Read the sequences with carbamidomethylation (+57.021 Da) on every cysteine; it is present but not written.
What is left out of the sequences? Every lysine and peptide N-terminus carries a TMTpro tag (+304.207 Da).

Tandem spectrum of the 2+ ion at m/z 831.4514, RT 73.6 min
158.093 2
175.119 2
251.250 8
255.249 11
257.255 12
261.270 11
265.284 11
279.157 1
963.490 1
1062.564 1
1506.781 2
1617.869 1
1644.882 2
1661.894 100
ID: AAECNIVVTQPR (prob. 90%)
Modifications: only the fixed ones | Calculated monoisotopic mass: 1660.8891 Da | Precursor mass error: -0.5 ppm | Explained intensity: 64% | Cleavages seen: 3 of 11 | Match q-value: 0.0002 | Observed mass: 1660.888 Da
Assignments:
y(1)-17	158.093
y(1)	175.119
b(6)	963.490
b(7)	1062.564
precursor	1661.894

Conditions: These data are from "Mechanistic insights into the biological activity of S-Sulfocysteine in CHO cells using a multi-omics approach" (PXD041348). Derived from Cricetulus griseus. Recorded for this sample: run type: fraction series; strain: CHO-K1 GS; material: cells; extract: tryptic peptides, high pH reversed-phase fraction; fraction: fraction 2. Proteolysis: trypsin. MS used: timsTOF Pro.